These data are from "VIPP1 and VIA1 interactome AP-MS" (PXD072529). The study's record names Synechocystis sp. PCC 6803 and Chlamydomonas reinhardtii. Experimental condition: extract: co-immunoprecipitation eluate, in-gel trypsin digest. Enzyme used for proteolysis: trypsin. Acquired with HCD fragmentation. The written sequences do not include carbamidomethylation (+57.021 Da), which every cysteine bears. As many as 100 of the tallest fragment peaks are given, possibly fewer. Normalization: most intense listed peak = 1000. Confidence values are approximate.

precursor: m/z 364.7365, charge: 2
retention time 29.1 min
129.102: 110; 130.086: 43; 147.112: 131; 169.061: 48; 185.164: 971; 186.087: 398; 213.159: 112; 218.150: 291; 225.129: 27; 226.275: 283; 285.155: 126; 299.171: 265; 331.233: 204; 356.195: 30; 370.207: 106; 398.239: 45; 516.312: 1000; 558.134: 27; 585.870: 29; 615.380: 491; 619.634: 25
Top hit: LVGQIAK (0.95)
Modified residues: none
Monoisotopic mass: 727.4592 Da
Precursor mass error: -1.1 ppm
Explained intensity: 90%
Cleavages seen: 5 of 6
Order taken from the database: G3-Q4
Annotation: 129.10 [y(1)-H2O], 130.09 [y(1)-NH3], 147.11 [y(1)], 185.16 [a(2)], 186.09 [int(GQ)], 213.16 [b(2)], 218.15 [y(2)], 285.16 [int(VGQ)], 299.17 [int(GQI)], 331.23 [y(3)], 370.21 [int(GQIA)], 398.24 [b(4)], 516.31 [y(5)], 615.38 [y(6)]